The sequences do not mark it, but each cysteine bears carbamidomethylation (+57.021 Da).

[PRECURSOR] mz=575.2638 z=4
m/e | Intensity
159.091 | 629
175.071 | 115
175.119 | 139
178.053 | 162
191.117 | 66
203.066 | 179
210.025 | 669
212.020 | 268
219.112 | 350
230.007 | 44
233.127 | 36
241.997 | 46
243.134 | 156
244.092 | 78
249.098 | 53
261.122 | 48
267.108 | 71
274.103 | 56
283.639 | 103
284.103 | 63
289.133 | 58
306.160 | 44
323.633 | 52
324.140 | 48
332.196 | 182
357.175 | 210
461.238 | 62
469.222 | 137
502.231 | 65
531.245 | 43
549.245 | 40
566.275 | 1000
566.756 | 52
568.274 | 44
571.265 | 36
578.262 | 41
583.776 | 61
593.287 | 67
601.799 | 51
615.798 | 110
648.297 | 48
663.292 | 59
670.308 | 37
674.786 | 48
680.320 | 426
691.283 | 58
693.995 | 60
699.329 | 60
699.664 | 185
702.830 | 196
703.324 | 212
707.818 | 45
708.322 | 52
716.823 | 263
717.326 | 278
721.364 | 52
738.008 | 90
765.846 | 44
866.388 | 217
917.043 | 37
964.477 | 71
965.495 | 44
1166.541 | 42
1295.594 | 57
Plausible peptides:
1. SDAYRKTQTDEHWNPYMR: 0.99
Calculated mass: 2297.0284 Da | Mass error: -1.0 ppm | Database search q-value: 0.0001 | Observed mass: 2297.026 Da
Assignments: 159.091 imm(W) | 175.071 a2 | 175.119 y1 | 203.066 b2 | 233.127 int. PY-CO | 249.098 int. EH-H2O | 261.122 int. PY | 267.108 int. EH | 274.103 b3 | 283.639 y4²⁺ | 289.133 y2-NH3 | 306.160 y2 | 469.222 y3 | 502.231 y7²⁺ | 549.245 y4-NH3 | 566.275 y4 | 566.756 y8²⁺ | 578.262 b14³⁺ | 583.776 b10²⁺ | 648.297 b11²⁺ | 663.292 y5-NH3 | 674.786 y10²⁺ | 680.320 y5 | 699.329 y16³⁺ | 707.818 b12-H2O²⁺ | 708.322 b12-NH3²⁺ | 716.823 b12²⁺ | 717.326 b12²⁺ 13C | 721.364 b6 | 866.388 y6 | 1166.541 b10 | 1295.594 b11

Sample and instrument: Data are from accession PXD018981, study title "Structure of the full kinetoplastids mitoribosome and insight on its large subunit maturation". The study covers Leishmania tarentolae and Trypanosoma cruzi cruzi. Digestion protease: trypsin. The data come from Q Exactive.